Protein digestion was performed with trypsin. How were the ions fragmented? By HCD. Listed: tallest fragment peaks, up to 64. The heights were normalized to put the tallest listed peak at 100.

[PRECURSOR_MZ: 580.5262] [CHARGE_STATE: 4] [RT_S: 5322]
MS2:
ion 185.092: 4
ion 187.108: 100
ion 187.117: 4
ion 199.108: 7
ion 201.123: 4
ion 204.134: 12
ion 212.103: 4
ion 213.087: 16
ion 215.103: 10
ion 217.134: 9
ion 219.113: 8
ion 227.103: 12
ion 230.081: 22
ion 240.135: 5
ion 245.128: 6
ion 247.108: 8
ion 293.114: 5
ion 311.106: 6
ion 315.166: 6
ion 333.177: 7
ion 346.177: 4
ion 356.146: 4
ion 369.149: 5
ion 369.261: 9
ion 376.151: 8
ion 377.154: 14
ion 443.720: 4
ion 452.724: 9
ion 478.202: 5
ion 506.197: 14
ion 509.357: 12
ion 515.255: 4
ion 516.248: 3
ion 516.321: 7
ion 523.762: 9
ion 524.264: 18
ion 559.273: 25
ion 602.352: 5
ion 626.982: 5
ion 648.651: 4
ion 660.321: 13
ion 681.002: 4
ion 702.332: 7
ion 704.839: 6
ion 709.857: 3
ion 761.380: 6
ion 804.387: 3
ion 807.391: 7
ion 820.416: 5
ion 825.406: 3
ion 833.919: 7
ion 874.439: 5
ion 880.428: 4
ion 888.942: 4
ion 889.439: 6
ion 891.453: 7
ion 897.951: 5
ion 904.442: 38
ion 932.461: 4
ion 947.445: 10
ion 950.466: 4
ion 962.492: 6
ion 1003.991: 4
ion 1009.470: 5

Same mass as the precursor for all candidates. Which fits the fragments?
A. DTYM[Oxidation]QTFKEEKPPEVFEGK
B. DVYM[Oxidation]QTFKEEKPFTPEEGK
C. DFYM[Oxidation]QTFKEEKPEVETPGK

The answer is DVYM[Oxidation]QTFKEEKPFTPEEGK, option B.

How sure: confident, 99%
Marked peaks: 187.108 a2 | 199.108 internal TP | 204.134 y2 | 215.103 b2 | 217.134 internal PF-28 | 227.103 internal PE | 245.128 internal PF | 311.106 internal YM[Oxidation] | 315.166 y3-18 | 333.177 y3 | 346.177 internal PFT | 356.146 internal PEE | 443.720 y8-18^2+ | 452.724 y8^2+ | 559.273 y5 | 660.321 y6 | 702.332 y17^3+ | 709.857 y12^2+ | 807.391 y7 | 825.406 y14-17^2+ | 833.919 y14^2+ | 888.942 y15-18^2+ | 889.439 y15-17^2+ | 897.951 y15^2+ | 904.442 y8